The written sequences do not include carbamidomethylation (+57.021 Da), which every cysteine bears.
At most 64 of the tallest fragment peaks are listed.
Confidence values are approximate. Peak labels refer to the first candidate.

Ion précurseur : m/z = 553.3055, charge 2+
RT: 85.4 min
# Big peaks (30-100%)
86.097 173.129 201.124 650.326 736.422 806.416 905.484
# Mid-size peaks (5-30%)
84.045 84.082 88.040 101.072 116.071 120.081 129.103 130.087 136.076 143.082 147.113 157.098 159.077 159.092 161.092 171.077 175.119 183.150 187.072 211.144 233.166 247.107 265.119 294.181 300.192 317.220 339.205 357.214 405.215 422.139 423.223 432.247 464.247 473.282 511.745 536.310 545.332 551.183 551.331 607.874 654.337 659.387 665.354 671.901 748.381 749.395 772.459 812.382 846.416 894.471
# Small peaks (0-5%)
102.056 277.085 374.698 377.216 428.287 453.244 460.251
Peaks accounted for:
ion	m/z
y1+	175.119
y3+	377.216
y4+	464.247
y5+	650.326
y6+	749.395
y7+	806.416
y8+	905.484
y8++	453.244
b2+	201.124
b3+	300.192
b4+	357.214
b4-H2O+	339.205
a2+	173.129
int(VG-CO)	129.103
int(VG)	157.098
Imm-L/I	86.097
Imm-W	159.092
Best hit: SIVGVWSTTR
Confidence: 0.99
Alternatives: -
Mods: none
Elemental formula: C49H80N14O15
Backbone bonds with an ion: 7 of 9
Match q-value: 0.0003
Species: Saccharomyces cerevisiae
Precursor neutral mass: 1104.596 Da
Residues whose order the peaks leave open: S1-I2

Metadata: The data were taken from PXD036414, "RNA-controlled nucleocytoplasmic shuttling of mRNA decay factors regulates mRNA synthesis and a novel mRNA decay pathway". Sample: Saccharomyces cerevisiae. Sample conditions: treatment: anti-FLAG pull-down (bait Xrn1-FLAG); extract: SDS-PAGE in-gel tryptic digest. The peptides come from proteins digested with trypsin. These are HCD spectra acquired on Q Exactive.